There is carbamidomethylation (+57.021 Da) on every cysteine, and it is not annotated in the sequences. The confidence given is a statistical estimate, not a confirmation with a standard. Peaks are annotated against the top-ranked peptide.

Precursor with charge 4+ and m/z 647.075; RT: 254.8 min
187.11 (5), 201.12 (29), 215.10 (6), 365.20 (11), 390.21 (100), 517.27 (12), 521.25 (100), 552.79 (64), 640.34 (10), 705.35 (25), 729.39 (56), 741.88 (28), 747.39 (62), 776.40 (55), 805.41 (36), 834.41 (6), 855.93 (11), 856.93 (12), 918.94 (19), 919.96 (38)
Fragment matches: [(390.21, "y4"), (521.25, "y5 +M"), (805.41, "y14++"), (855.93, "y15++ +T"), (919.96, "y16++ +Q"), (705.35, "y18+++ +QF"), (747.39, "b6"), (729.39, "b6-H2O"), (365.20, "b6-H2O++")]
Possible peptides:
#1 KEITQFQTTLTHFFDQVMGASR	about even, 60%
#2 something else	about even, 40%
Precursor neutral mass: 2584.271 Da

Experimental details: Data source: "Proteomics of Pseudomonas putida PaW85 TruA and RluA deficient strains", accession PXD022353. Organism of origin: Pseudomonas putida KT2440. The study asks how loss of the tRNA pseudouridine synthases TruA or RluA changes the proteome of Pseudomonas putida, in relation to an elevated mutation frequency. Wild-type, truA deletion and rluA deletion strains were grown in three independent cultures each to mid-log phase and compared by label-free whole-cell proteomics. Recorded for this sample: strain: PaW85 (KT2440 isogenic); material: whole cells; genotype: wild type; medium: M9 glucose + casamino acids; time: mid-log phase. Digestion enzyme: trypsin. Instrument for these spectra: LTQ Orbitrap XL.